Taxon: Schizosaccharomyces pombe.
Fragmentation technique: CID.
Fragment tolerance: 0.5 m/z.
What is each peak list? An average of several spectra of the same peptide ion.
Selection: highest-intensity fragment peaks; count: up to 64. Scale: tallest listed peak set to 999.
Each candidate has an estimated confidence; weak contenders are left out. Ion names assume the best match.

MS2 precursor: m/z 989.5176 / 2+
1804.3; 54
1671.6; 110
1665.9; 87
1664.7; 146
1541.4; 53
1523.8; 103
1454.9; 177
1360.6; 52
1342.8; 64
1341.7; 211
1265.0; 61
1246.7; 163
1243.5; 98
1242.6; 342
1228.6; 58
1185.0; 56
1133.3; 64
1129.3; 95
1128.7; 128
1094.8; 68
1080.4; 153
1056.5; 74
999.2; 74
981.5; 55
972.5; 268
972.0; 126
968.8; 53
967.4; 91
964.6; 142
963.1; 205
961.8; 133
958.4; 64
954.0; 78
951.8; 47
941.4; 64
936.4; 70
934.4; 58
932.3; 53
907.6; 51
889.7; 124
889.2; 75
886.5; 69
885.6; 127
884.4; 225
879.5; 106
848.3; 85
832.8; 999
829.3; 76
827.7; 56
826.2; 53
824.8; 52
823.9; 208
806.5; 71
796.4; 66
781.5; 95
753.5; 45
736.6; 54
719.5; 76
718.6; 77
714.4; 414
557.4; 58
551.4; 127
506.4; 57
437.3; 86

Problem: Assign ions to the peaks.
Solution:
* 437.3 = y3
* 506.4 = b5-H2O
* 551.4 = y4
* 714.4 = y5
* 718.6 = b7-H2O
* 736.6 = b7
* 827.7 = y6
* 832.8 = y14²⁺ or b8-H2O
* 884.4 = y7
* 885.6 = y7 isotope
* 889.7 = y15²⁺
* 951.8 = a9
* 961.8 = b9-H2O
* 981.5 = y8-H2O
* 1094.8 = b10
* 1128.7 = y9
* 1242.6 = y10
* 1243.5 = y10 isotope
* 1246.7 = b12-H2O
* 1265.0 = b12
* 1341.7 = y11
* 1342.8 = y11 isotope
* 1454.9 = y12
* 1523.8 = b14-H2O
* 1664.7 = y14

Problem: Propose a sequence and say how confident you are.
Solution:
#1 LSIPIIVNEDGIYNFDR (confidence 0.99)

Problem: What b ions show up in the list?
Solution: b7, b10 and b12.